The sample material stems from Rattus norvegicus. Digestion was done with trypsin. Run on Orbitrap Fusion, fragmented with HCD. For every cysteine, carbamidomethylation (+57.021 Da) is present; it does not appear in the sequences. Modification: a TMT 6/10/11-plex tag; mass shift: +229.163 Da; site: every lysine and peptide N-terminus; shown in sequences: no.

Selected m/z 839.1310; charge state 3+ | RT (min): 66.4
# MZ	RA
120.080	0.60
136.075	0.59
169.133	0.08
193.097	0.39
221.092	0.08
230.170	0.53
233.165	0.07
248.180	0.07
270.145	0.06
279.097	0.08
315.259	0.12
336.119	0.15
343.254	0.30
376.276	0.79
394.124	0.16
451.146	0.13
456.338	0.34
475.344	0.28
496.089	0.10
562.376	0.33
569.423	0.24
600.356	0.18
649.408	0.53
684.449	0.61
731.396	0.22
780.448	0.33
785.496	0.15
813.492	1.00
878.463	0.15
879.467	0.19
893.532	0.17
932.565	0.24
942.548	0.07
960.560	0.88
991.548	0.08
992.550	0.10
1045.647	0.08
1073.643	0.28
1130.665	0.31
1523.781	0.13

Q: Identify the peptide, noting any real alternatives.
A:
#1 LLLDEFLGYDDVLMSSVK	99%

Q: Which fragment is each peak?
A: {"813.492": "b5", "960.560": "b6", "376.276": "y1", "684.449": "b4", "120.080": "imm. F", "136.075": "imm. Y", "230.170": "whole tag", "649.408": "y4", "193.097": "internal GY-28", "456.338": "b2", "780.448": "y5", "562.376": "y3", "1130.665": "b8", "343.254": "b1", "1073.643": "b7", "475.344": "y2", "569.423": "b3", "932.565": "a6", "893.532": "y6", "394.124": "internal YDD", "785.496": "a5", "336.119": "internal GYD", "451.146": "internal GYDD", "1523.781": "b11", "315.259": "a1", "279.097": "internal YD", "221.092": "internal GY", "1045.647": "a7", "942.548": "b6-18"}

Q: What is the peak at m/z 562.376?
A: The ion at m/z 562.376 is y3, corresponding to the last 3 residues (SVK), charge 1+.

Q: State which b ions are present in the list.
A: b1, b2, b3, b4, b5, b6, b7, b8 and b11.

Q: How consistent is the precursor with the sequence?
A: The theoretical m/z is 839.1305, which gives an error of +0.6 ppm.

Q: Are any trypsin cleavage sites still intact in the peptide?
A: Count: 0.